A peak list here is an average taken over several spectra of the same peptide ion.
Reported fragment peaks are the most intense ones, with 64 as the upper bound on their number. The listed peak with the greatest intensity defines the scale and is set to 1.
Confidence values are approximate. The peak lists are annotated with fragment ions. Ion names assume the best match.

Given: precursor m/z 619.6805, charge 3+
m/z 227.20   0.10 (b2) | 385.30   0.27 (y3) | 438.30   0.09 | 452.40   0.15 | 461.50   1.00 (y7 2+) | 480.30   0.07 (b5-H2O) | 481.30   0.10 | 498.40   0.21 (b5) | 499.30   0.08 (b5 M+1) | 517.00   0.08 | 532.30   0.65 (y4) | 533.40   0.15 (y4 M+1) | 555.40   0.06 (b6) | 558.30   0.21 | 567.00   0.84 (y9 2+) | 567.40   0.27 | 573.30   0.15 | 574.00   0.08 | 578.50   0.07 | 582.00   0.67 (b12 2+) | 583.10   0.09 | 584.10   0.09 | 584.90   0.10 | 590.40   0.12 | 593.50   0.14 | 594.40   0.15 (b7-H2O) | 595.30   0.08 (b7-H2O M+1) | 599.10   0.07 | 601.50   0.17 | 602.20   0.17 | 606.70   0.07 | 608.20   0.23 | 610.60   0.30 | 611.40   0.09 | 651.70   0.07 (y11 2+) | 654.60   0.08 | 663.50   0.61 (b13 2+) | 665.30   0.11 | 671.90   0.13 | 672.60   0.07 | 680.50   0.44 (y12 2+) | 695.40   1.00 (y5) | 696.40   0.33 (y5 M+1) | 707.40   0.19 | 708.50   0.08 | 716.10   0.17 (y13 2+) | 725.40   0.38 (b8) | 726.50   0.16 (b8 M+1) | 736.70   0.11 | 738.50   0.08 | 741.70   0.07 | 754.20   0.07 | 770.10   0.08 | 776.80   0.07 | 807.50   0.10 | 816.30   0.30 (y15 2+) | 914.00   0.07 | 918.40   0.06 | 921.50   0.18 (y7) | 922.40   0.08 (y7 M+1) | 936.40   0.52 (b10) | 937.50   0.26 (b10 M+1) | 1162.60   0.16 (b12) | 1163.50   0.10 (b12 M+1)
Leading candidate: IISLAGGLPNPEYFPIR - confident
Modifications: none
Calculated monoisotopic mass: 1856.0196 Da
Order not fixed by the main ion series: S3-L4, G7-L8, P9-N10, P11-E12, P15-R17

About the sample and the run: The origin of the sample is Schizosaccharomyces pombe. The fragments were produced by CID. Fragment tolerance: 0.5 m/z.